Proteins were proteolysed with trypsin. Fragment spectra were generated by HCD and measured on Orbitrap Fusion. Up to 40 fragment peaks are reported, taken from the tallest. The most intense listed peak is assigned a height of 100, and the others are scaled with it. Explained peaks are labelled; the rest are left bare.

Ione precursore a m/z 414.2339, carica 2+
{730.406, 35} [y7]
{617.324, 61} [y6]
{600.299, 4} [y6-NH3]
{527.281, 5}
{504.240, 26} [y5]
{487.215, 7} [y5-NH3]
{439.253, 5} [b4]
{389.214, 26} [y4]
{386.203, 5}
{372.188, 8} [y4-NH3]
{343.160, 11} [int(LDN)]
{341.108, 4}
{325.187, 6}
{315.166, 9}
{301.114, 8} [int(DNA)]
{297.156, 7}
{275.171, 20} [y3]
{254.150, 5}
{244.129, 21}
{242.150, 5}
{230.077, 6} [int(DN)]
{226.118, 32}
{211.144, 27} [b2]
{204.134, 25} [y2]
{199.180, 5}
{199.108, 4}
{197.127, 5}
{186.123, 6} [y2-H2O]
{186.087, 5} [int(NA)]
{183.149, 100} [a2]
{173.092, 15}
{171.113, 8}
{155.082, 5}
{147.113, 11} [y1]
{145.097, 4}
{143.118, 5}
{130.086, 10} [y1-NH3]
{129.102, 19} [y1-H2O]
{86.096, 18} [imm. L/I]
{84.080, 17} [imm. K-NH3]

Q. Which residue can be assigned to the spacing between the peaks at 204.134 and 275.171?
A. Peak-to-peak difference 71.037; matches alanine (A), residue mass 71.037.

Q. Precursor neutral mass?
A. With 1.00728 as the proton mass, (m/z − 1.00728) × 2 = 826.453 Da.

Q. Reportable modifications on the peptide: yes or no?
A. No, none.

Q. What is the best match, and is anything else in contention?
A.
1) PLLDNAGK, very strong